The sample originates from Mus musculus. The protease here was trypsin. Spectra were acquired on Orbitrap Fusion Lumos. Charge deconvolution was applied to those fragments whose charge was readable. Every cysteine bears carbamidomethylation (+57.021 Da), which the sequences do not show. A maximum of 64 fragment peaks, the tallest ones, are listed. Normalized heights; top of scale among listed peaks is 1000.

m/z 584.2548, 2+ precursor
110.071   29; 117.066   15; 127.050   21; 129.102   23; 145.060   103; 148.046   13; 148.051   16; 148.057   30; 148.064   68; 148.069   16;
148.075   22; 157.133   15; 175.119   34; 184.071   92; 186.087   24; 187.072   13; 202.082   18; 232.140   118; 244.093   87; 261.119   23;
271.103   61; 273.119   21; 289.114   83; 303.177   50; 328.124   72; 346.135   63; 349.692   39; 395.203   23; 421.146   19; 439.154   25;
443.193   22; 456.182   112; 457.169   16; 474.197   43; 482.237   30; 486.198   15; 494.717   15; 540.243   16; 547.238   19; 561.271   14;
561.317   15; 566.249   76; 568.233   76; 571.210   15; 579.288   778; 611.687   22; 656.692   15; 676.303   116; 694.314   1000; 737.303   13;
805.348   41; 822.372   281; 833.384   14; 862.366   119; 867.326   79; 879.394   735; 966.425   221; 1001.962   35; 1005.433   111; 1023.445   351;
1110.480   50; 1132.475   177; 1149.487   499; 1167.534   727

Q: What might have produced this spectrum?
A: GSGSGQS[Formyl]PSYGR (90%)

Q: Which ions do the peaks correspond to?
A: y1 at 175.12 | y2 at 232.14 | y3 at 395.20 | y4 at 482.24 | y5 at 579.29 | y6 at 694.31 | y7 at 822.37 | y8 at 879.39 | y9 at 966.43 | y10 at 1023.45 | y11 at 1110.48 | b2 at 145.06 | b3 at 202.08 | b4 at 289.11 | b5 at 346.14 | b6 at 474.20 | y6-18 at 676.30 | y7-17 at 805.35 | y8-17 at 862.37 | y10-18 at 1005.43 | b2-18 at 127.05 | b3-18 at 184.07 | b4-18 at 271.10 | b5-18 at 328.12 | b6-18 at 456.18 | b6-17 at 457.17 | b7-18 at 571.21 | a2 at 117.07 | a4 at 261.12 | GQ internal at 186.09 | QS[Formyl] internal at 244.09 | SGQ internal at 273.12

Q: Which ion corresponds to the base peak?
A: The m/z 694.314 peak is y6, meaning the last 6 residues (SPSYGR), charge 1+.

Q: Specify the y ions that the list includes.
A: y1, y2, y3, y4, y5, y6, y7, y8, y9, y10 and y11.

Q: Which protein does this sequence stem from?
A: Hornerin (HRNR, Q86YZ3, Homo sapiens), residues 897 to 908.